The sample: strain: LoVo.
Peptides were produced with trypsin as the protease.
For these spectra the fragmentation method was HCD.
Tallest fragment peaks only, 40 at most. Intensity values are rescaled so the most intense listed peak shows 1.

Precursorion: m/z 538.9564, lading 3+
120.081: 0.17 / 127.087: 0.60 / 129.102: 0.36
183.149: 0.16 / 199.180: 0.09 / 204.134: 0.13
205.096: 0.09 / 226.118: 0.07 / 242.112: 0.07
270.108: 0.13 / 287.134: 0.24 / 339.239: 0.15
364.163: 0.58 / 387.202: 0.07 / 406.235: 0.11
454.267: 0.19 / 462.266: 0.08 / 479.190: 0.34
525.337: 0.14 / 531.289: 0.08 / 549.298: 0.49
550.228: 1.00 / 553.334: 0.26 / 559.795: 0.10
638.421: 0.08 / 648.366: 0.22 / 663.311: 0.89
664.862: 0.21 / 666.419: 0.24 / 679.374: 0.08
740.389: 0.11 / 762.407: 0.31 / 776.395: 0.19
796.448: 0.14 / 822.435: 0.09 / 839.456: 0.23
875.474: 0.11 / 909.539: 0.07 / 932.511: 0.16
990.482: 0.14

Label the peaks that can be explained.
y_2 +GK 204.134, y_3 +C[Carbamidomethyl] 364.163, y_4 +D 479.190, y_5 +A 550.228, y_6 +I 663.311, y_7 +I 776.395, y_8 +V 875.474, y_9 +D 990.482, y_10(2+) +K 559.795, y_12(2+) +PL 664.862, b_2 +[Carbamyl]-DK 287.134, b_6 740.389, b_7 +V 839.456, y_1-18 129.102, b_2-17 270.108, b_7-17 822.435, int(KPL) 339.239, int(PLKD) 454.267, int(PLKDV) 553.334, int(PLKDVI) 666.419

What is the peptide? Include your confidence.
[Carbamyl]-DKPLKDVIIADC[Carbamidomethyl]GK
Assignment confidence: very high, 99%
Close rivals: n/a

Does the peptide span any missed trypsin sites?
1 skipped, after K5.

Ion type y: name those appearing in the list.
y2, y3, y4, y5, y6, y7, y8, y9, y10 and y12.

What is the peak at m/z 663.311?
That peak, m/z 663.311, is y_6: the last 6 residues (IADCGK), charge 1+.